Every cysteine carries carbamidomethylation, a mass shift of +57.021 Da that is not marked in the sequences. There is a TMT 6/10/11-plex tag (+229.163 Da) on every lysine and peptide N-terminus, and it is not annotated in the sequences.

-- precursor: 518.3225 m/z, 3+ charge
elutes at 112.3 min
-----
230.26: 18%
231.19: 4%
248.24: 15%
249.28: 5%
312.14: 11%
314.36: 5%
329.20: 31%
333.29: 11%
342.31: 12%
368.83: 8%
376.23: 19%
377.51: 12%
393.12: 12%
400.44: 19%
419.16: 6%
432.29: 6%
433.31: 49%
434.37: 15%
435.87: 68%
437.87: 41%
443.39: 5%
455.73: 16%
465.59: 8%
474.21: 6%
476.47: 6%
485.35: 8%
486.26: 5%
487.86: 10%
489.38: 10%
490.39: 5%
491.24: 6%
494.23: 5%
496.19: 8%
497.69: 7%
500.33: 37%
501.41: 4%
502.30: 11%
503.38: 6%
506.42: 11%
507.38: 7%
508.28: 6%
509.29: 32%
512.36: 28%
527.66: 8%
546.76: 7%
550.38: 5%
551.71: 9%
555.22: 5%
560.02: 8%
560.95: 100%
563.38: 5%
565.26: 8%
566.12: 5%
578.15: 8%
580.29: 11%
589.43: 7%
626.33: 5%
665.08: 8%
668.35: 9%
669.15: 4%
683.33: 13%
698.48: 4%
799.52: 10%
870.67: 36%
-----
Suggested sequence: IVLLMAYSGK 98%
Modifications: only the fixed ones
Molecular formula: C67[13C]8H127N13[15N]2O17S
Calculated mass: 1551.9464 Da
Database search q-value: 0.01
From protein: Pseudouridylate synthase 1 homolog (PUS1, Q9Y606)
Position in protein: 86-95
Organism: Homo sapiens
Observed mass: 1551.946 Da
Fragment ions:
-----
230.26: 18% [none]
231.19: 4% [none]
248.24: 15% [none]
249.28: 5% [none]
312.14: 11% [none]
314.36: 5% [none]
329.20: 31% [none]
333.29: 11% [none]
342.31: 12% [y4++]
368.83: 8% [none]
376.23: 19% [y1]
377.51: 12% [y5++]
393.12: 12% [none]
400.44: 19% [b5++]
419.16: 6% [none]
432.29: 6% [none]
433.31: 49% [y2]
434.37: 15% [y2 iso1]
435.87: 68% [b6++]
437.87: 41% [none]
443.39: 5% [y6++]
455.73: 16% [none]
465.59: 8% [none]
474.21: 6% [none]
476.47: 6% [none]
485.35: 8% [none]
486.26: 5% [none]
487.86: 10% [none]
489.38: 10% [none]
490.39: 5% [none]
491.24: 6% [none]
494.23: 5% [none]
496.19: 8% [none]
497.69: 7% [none]
500.33: 37% [none]
501.41: 4% [none]
502.30: 11% [y3-H2O]
503.38: 6% [none]
506.42: 11% [none]
507.38: 7% [none]
508.28: 6% [none]
509.29: 32% [none]
512.36: 28% [precursor-H2O+++]
527.66: 8% [none]
546.76: 7% [none]
550.38: 5% [none]
551.71: 9% [none]
555.22: 5% [none]
560.02: 8% [none]
560.95: 100% [b8++]
563.38: 5% [none]
565.26: 8% [none]
566.12: 5% [none]
578.15: 8% [none]
580.29: 11% [b9-H2O++]
589.43: 7% [b9++]
626.33: 5% [none]
665.08: 8% [none]
668.35: 9% [b4]
669.15: 4% [b4 iso1]
683.33: 13% [y4]
698.48: 4% [none]
799.52: 10% [b5]
870.67: 36% [b6]
-----

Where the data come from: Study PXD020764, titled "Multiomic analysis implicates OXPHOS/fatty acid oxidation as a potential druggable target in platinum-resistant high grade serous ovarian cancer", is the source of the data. The specimen is from Homo sapiens. Paired high grade serous ovarian cancer cell lines taken from three patients before and after acquiring platinum resistance were treated with carboplatin (8 and 24 hours) or vehicle, in biological triplicate, and profiled by multiomics to find pathways linked to resistance. These runs are the acetylome of the cell lines, multiplexed as six TMT-10plex groups, each with a pooled bridge channel. Cleavage enzyme: trypsin. How were the spectra acquired? On Orbitrap Fusion, using CID. Low-resolution MS/MS; allow 0.5 m/z on fragment masses.